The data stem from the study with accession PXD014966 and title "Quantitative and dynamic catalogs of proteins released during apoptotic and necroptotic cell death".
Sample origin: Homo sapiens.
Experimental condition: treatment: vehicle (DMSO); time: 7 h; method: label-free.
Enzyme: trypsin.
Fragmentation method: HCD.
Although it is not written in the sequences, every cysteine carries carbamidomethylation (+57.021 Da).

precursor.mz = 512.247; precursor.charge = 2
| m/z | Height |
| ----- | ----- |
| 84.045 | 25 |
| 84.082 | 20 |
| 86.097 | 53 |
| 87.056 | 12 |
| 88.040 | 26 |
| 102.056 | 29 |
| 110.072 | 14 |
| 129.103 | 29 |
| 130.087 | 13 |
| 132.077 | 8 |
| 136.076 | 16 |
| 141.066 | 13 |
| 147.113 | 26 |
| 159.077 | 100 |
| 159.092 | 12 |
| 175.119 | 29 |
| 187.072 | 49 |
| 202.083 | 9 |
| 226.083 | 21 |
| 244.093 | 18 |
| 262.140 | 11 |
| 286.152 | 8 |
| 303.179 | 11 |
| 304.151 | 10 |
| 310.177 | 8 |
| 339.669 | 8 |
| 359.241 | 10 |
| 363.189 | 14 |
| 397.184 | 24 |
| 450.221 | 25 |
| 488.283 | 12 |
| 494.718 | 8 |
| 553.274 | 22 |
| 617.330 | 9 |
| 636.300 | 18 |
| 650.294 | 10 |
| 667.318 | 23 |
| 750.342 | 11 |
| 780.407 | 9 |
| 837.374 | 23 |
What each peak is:
mz,ion
175.119,y(1)
303.179,y(2)
553.274,y(4)
667.318,y(5)
780.407,y(6)
244.093,b(2)
286.152,y(2)-NH3
650.294,y(5)-NH3
226.083,b(2)-H2O
102.056,a(1)
84.045,imm(E-H2O)
86.097,imm(L/I)
87.056,imm(N)
136.076,imm(Y)
Likeliest peptide: ENLNSYQR
Confidence: firm
Formula: C42H66N14O16
Calculated monoisotopic mass: 1022.4781 Da
Cleavages seen: 5 of 7
Source protein: Pre-mRNA-splicing factor CWC22 homolog (CWC22, Q9HCG8)
Taxon: Homo sapiens
Likely interfering peptide: DASNWSTDK/2 at m/z 512.22, with y(1) 147.113, b(2) 187.072, y(2) 262.140, y(3) 363.189, y(4) 450.221, y(5) 636.300, y(6) 750.342, y(7) 837.374